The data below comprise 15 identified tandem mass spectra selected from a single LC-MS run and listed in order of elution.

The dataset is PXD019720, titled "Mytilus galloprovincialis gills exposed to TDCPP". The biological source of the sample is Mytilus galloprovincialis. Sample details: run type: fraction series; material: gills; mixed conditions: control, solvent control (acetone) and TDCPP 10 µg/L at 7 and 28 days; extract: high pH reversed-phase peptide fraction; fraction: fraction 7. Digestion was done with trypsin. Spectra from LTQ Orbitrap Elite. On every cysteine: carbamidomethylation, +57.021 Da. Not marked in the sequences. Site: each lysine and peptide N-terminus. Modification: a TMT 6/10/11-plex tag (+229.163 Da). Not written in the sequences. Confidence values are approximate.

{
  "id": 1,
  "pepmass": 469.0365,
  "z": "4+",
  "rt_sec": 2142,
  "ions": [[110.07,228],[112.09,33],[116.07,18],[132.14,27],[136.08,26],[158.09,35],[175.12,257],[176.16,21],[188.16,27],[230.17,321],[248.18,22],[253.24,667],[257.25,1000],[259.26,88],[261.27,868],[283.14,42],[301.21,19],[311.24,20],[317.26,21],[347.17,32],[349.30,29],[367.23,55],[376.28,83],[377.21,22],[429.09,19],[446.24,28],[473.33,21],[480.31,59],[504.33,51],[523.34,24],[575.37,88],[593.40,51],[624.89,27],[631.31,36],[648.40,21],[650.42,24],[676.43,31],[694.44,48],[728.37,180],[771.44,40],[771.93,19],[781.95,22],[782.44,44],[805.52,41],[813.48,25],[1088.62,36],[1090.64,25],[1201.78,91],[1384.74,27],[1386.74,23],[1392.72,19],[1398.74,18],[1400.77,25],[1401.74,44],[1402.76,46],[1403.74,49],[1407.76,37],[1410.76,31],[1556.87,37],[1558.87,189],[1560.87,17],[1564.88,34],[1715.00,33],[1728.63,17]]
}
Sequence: GKSGKPGQVGDR
ID confidence: high
What each peak is: 230.17 -> intact tag, 175.12 -> y1, 728.37 -> y7, 631.31 -> y6, 158.09 -> y1-NH3, 112.09 -> immonium R-NH3, 347.17 -> y3, 446.24 -> y4, 650.42 -> b7^2

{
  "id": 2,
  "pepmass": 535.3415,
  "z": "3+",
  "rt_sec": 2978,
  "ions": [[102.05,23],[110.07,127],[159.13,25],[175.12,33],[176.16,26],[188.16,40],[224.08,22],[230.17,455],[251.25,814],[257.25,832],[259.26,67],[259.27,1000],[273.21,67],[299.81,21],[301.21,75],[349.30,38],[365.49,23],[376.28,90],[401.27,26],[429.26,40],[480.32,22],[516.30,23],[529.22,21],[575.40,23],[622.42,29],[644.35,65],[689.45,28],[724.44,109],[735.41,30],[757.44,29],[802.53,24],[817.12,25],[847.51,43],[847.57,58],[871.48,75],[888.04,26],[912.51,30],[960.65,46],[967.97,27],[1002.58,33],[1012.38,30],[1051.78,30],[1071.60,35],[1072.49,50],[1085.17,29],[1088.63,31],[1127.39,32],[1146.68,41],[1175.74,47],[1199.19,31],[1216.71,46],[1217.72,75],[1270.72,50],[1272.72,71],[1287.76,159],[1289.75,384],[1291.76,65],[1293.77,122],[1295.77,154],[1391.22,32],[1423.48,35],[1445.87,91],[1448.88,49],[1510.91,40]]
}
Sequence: AQSQLNKK
ID confidence: high
What each peak is: 230.17 -> intact tag, 376.28 -> y1, 871.48 -> b6, 301.21 -> b1, 273.21 -> a1, 644.35 -> b4, 847.57 -> y3, 1175.74 -> y6, 960.65 -> y4, 429.26 -> b2, 757.44 -> b5, 401.27 -> a2, 516.30 -> b3

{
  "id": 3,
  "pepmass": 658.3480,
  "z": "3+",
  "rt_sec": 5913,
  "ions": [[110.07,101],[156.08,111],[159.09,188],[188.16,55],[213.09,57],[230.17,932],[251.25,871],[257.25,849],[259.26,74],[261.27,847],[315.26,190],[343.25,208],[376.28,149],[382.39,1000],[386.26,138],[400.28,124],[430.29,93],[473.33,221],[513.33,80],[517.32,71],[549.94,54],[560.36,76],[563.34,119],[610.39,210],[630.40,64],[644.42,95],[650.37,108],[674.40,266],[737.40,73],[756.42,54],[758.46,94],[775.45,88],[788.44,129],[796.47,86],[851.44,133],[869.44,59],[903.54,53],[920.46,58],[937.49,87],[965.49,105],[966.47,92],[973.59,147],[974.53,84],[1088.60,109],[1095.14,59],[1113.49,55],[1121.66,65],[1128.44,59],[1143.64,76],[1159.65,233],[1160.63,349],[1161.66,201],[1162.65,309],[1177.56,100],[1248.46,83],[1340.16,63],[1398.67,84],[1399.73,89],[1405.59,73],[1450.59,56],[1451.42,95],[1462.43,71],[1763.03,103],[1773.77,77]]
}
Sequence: GIYSSGGNPDWPKH
ID confidence: high
What each peak is: 230.17 -> intact tag, 610.39 -> y3, 159.09 -> immonium W, 851.44 -> b7, 400.28 -> b2, 563.34 -> b3, 156.08 -> y1, 650.37 -> b4, 965.49 -> b8, 110.07 -> immonium H, 1177.56 -> b10, 937.49 -> a8, 796.47 -> y4, 513.33 -> y2, 737.40 -> b5

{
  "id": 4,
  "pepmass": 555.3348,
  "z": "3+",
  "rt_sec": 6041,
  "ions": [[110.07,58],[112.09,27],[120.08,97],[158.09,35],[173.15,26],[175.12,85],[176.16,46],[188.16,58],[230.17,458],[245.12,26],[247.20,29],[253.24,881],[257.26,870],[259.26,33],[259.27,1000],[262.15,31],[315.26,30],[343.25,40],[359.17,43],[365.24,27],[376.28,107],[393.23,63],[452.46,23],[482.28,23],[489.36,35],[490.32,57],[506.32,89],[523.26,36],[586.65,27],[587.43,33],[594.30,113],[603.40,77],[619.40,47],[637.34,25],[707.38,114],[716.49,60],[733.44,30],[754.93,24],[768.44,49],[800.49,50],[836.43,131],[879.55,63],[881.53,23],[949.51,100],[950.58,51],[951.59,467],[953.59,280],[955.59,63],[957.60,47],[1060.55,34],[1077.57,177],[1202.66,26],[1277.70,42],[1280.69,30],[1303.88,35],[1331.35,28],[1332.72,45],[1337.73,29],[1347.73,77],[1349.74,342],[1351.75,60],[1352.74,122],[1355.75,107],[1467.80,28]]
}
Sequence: KQLEIAFNSR
ID confidence: high
What each peak is: 230.17 -> intact tag, 1077.57 -> y9, 836.43 -> y7, 707.38 -> y6, 594.30 -> y5, 949.51 -> y8, 120.08 -> immonium F, 175.12 -> y1, 359.17 -> y3-NH3, 523.26 -> y4, 158.09 -> y1-NH3, 1060.55 -> y9-NH3, 587.43 -> b1, 262.15 -> y2, 112.09 -> immonium R-NH3, 245.12 -> y2-NH3

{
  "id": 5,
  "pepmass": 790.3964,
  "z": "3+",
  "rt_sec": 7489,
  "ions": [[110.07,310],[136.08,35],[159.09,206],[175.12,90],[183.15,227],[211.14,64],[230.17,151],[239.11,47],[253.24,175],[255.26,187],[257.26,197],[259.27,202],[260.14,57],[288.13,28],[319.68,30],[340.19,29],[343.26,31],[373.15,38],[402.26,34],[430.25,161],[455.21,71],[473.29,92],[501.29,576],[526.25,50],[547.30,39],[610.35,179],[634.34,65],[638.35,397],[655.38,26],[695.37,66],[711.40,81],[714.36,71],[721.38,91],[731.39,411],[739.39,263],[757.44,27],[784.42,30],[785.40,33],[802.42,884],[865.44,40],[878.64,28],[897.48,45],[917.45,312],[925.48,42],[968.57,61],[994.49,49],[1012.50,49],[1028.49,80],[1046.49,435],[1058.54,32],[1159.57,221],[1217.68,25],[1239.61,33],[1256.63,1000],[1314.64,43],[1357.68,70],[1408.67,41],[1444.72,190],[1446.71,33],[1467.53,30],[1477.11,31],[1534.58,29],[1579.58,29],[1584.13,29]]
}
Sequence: AEAHTWSTPIEDAPSGMLAR
ID confidence: very high
What each peak is: 1256.63 -> y12, 802.42 -> y8, 501.29 -> b3, 1046.49 -> y10, 731.39 -> y7, 638.35 -> b4, 917.45 -> y9, 110.07 -> immonium H, 739.39 -> b5, 183.15 -> int PI-CO, 1159.57 -> y11, 159.09 -> immonium W, 1444.72 -> y14, 610.35 -> a4, 430.25 -> b2, 230.17 -> intact tag, 473.29 -> a3, 721.38 -> b5-H2O, 175.12 -> y1, 711.40 -> a5, 1028.49 -> y10-H2O, 455.21 -> int PIED, 714.36 -> y7-NH3, 1357.68 -> y13, 634.34 -> y6, 211.14 -> int PI, 260.14 -> int TW-CO, 526.25 -> int PIEDA, 994.49 -> b7-H2O, 1012.50 -> b7, 239.11 -> int HT, 897.48 -> a6, 925.48 -> b6, 547.30 -> y5, 373.15 -> int PSGM, 402.26 -> a2, 1239.61 -> y12-NH3, 785.40 -> y8-NH3, 784.42 -> y8-H2O, 319.68 -> b4^2, 340.19 -> int PIE, 288.13 -> int TW

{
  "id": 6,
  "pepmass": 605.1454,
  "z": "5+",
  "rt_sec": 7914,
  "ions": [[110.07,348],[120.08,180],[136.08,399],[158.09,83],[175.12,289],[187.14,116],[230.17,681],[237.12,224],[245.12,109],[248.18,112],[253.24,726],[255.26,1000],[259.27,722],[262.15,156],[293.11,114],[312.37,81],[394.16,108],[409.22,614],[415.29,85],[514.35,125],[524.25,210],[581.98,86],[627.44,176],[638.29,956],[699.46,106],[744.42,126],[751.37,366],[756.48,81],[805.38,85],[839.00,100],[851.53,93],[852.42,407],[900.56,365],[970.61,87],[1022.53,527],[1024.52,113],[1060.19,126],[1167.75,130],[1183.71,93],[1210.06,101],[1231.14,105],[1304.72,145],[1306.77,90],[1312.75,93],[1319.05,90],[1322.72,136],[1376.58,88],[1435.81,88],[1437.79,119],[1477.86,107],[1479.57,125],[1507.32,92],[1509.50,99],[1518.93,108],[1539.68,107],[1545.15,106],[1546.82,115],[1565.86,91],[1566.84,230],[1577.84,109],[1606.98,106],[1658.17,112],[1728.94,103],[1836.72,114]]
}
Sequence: TKPDHTYEIVKGLTINDFSR
ID confidence: high
What each peak is: 638.29 -> y5, 230.17 -> intact tag, 409.22 -> y3, 1022.53 -> y9, 852.42 -> y7, 136.08 -> immonium Y, 751.37 -> y6, 900.56 -> b4, 110.07 -> immonium H, 175.12 -> y1, 524.25 -> y4, 120.08 -> immonium F, 627.44 -> int IVKG, 262.15 -> y2, 514.35 -> int VKG, 245.12 -> y2-NH3, 394.16 -> int TYE, 699.46 -> int EIVK, 1183.71 -> b15-H2O^2, 158.09 -> y1-NH3

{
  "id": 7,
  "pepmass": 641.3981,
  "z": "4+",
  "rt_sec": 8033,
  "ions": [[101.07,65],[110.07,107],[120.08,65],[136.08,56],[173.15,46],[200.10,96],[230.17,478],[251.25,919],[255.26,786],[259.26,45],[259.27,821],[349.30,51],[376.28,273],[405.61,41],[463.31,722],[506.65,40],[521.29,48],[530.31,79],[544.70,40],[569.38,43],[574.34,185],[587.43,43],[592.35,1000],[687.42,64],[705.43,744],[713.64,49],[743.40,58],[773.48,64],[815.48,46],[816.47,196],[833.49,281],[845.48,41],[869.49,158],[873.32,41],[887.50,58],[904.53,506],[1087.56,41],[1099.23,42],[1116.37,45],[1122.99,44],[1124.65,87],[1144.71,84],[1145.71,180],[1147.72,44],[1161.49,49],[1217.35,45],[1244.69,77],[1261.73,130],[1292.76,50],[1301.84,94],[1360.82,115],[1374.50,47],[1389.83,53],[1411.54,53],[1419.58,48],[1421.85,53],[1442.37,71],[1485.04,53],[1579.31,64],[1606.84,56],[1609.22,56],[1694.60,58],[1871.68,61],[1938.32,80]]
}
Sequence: KEIKDPFIAQLESK
ID confidence: very high
What each peak is: 592.35 -> y3, 705.43 -> y4, 463.31 -> y2, 904.53 -> y6, 230.17 -> intact tag, 833.49 -> y5, 376.28 -> y1, 816.47 -> y5-NH3, 574.34 -> y3-H2O, 1261.73 -> y9, 200.10 -> int AQ, 1301.84 -> b5, 101.07 -> immonium Q, 120.08 -> immonium F, 687.42 -> y4-H2O, 773.48 -> b7^2, 887.50 -> y6-NH3, 815.48 -> y5-H2O, 587.43 -> b1

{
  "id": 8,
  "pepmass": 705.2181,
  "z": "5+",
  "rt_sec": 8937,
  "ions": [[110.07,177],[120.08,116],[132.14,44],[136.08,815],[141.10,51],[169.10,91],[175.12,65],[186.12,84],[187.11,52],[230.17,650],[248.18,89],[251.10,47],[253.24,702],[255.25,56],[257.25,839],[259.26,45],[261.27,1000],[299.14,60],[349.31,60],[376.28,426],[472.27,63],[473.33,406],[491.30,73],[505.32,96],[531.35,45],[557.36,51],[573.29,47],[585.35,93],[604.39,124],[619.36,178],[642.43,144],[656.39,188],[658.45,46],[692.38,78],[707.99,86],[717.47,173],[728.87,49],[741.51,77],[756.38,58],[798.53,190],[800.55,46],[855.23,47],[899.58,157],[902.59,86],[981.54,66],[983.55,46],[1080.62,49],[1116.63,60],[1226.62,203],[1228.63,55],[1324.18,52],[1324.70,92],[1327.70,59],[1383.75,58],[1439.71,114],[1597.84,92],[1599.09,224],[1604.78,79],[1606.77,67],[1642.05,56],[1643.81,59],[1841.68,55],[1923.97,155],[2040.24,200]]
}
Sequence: FKKPLIIAYYDVDYEKNEK
ID confidence: high
What each peak is: 136.08 -> immonium Y, 230.17 -> intact tag, 376.28 -> y1, 1599.09 -> b8, 2040.24 -> b11, 619.36 -> y3, 717.47 -> b2-NH3, 1923.97 -> y11, 120.08 -> immonium F, 505.32 -> y2, 1597.84 -> y9, 707.99 -> b6^2, 692.38 -> y7^2, 1383.75 -> y7

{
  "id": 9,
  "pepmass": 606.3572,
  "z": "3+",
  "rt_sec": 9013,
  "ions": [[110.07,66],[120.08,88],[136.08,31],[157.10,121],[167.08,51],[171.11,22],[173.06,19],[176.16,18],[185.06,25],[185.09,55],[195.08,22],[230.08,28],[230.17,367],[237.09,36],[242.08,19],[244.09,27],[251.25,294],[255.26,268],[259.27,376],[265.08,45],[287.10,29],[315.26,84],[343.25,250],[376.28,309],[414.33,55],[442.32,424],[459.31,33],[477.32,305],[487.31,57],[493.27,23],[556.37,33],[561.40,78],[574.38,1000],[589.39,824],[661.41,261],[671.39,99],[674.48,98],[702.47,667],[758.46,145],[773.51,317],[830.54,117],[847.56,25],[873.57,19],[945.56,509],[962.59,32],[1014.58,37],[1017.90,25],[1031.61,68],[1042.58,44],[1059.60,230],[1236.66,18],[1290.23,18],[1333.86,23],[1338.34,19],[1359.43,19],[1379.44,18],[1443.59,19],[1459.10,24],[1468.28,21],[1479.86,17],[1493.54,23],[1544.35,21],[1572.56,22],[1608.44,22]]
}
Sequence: LVFLAGDNPSPTK
ID confidence: very high
What each peak is: 574.38 -> y3, 589.39 -> b3, 702.47 -> b4, 945.56 -> b7, 442.32 -> b2, 230.17 -> intact tag, 773.51 -> b5, 376.28 -> y1, 477.32 -> y2, 661.41 -> y4, 343.25 -> b1, 1059.60 -> b8, 758.46 -> y5, 157.10 -> int PS-CO, 830.54 -> b6, 674.48 -> a4, 120.08 -> immonium F, 315.26 -> a1, 561.40 -> a3, 1031.61 -> a8, 414.33 -> a2, 185.09 -> int PS, 167.08 -> int PS-H2O, 1042.58 -> b8-NH3, 556.37 -> y3-H2O, 459.31 -> y2-H2O, 287.10 -> int GDN, 230.08 -> int DN, 244.09 -> int AGD, 173.06 -> int GD

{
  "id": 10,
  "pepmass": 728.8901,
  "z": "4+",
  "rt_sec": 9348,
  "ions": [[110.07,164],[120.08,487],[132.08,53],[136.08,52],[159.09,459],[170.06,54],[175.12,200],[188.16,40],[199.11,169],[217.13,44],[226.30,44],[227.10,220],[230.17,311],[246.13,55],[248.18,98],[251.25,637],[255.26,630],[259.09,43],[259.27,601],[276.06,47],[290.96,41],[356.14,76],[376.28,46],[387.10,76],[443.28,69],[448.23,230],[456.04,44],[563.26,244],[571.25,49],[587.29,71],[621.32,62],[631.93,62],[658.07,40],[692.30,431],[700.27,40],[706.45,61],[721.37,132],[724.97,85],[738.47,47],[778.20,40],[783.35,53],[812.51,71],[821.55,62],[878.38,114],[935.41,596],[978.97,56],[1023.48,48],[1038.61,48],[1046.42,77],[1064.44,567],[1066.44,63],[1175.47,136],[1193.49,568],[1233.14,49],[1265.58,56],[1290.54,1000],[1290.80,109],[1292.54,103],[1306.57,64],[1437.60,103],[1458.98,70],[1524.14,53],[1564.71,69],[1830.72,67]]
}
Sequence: KKPFTWFPEEGWEDCIR
ID confidence: very high
What each peak is: 1290.54 -> y10, 935.41 -> y7, 1193.49 -> y9, 1064.44 -> y8, 120.08 -> immonium F, 159.09 -> immonium W, 692.30 -> y5, 230.17 -> intact tag, 563.26 -> y4, 448.23 -> y3, 227.10 -> int PE, 175.12 -> y1, 199.11 -> int PE-CO, 1175.47 -> y9-H2O, 878.38 -> y6, 1437.60 -> y11, 356.14 -> int PEE, 276.06 -> int DC, 738.47 -> b6^2, 259.09 -> int EE

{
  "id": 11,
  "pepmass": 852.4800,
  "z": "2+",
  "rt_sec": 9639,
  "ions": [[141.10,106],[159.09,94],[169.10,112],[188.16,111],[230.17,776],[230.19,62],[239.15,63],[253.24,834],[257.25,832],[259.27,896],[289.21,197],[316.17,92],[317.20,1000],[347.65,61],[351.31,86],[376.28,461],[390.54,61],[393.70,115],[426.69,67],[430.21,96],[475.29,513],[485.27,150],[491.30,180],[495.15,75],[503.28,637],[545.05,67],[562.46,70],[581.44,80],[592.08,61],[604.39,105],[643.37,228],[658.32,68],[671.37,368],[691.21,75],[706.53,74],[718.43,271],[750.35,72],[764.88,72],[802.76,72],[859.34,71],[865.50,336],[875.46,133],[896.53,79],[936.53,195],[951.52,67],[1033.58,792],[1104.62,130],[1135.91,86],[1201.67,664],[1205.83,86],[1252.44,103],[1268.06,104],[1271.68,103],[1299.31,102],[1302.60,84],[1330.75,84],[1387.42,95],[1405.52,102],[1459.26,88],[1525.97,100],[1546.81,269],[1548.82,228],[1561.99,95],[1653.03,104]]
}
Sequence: SWPAPAFNLDK
ID confidence: very high
What each peak is: 317.20 -> b1, 1033.58 -> y7, 230.17 -> intact tag, 1201.67 -> y9, 503.28 -> b2, 475.29 -> a2, 376.28 -> y1, 671.37 -> b4, 865.50 -> y5, 718.43 -> y4, 643.37 -> a4, 289.21 -> a1, 936.53 -> y6, 491.30 -> y2, 485.27 -> b2-H2O, 1104.62 -> y8, 169.10 -> int PA, 141.10 -> int PA-CO, 604.39 -> y3, 430.21 -> int PAFN, 159.09 -> immonium W, 316.17 -> int PAF, 658.32 -> int PAFNLD

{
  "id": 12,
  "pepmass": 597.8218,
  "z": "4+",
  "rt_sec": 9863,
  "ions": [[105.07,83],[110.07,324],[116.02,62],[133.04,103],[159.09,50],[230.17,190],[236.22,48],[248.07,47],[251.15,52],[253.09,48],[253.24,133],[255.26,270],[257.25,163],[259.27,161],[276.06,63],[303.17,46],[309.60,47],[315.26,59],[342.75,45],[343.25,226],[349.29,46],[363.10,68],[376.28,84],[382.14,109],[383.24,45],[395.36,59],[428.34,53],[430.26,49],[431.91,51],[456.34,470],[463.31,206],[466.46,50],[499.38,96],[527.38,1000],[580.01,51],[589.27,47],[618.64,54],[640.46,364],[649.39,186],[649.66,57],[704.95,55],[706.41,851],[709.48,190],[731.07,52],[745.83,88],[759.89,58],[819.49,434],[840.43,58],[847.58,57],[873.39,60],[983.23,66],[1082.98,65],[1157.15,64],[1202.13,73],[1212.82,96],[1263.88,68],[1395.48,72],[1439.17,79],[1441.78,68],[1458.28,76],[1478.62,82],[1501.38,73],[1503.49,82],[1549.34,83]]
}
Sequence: LIALSCDSVEDHLGWSK
ID confidence: very high
What each peak is: 527.38 -> b3, 706.41 -> y4, 456.34 -> b2, 819.49 -> y5, 640.46 -> b4, 110.07 -> immonium H, 343.25 -> b1, 463.31 -> y2, 709.48 -> b5-H2O, 230.17 -> intact tag, 649.39 -> y3, 382.14 -> int EDH, 133.04 -> immonium C(cam), 499.38 -> a3, 376.28 -> y1, 363.10 -> int SCD, 276.06 -> int CD, 315.26 -> a1, 428.34 -> a2, 251.15 -> int HL, 159.09 -> immonium W, 253.09 -> int DH, 248.07 -> int SC

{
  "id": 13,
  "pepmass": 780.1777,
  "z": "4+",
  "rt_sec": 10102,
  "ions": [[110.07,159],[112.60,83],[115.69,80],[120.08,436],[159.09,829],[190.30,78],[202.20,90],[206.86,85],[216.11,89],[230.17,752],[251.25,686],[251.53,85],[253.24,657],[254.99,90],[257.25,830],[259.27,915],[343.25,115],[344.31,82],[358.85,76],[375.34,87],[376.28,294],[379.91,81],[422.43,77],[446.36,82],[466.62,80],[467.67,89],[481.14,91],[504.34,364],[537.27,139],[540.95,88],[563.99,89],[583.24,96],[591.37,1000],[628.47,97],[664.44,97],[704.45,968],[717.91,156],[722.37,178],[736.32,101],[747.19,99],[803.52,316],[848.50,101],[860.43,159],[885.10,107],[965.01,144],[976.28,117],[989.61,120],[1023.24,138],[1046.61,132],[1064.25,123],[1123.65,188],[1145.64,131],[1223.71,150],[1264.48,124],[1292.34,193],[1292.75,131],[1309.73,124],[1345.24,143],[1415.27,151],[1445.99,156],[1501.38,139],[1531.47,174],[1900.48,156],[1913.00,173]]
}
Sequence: KGSSFSAVSVQDFESGGWVISQK
ID confidence: high
What each peak is: 591.37 -> y3, 704.45 -> y4, 159.09 -> immonium W, 230.17 -> intact tag, 120.08 -> immonium F, 504.34 -> y2, 803.52 -> y5, 376.28 -> y1, 1123.65 -> b7, 1046.61 -> y7, 1309.73 -> b9

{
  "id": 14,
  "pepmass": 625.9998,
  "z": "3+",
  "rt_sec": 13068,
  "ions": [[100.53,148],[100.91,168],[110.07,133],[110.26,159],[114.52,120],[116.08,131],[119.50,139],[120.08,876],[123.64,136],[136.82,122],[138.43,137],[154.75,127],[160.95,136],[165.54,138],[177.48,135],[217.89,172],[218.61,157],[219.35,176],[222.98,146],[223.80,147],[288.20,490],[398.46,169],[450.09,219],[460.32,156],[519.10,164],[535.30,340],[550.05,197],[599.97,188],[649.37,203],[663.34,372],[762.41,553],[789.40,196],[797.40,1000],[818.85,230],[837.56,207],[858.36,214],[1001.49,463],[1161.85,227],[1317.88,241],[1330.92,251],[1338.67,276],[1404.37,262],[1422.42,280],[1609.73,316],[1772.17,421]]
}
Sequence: GTFFDFGIVYPDLR
ID confidence: high
What each peak is: 797.40 -> b5, 120.08 -> immonium F, 762.41 -> y6, 288.20 -> y2, 1001.49 -> b7, 663.34 -> y5, 535.30 -> b3

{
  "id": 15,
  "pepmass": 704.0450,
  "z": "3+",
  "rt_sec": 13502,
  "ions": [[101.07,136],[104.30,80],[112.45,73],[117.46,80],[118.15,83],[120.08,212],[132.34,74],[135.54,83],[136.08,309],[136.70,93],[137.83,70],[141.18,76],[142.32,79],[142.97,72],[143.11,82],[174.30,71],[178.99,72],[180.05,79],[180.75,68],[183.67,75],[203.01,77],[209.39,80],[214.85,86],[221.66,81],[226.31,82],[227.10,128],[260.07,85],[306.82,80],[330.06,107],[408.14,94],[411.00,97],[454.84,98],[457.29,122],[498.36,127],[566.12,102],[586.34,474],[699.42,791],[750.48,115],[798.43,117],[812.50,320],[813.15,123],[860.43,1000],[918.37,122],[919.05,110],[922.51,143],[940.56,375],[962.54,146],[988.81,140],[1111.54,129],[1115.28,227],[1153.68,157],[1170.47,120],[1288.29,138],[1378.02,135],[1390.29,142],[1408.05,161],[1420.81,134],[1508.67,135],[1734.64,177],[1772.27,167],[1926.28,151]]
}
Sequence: VQELLQYFPEMISQR
ID confidence: high
What each peak is: 860.43 -> y7, 699.42 -> b4, 586.34 -> b3, 940.56 -> b6, 812.50 -> b5, 136.08 -> immonium Y, 120.08 -> immonium F, 101.07 -> immonium Q, 457.29 -> b2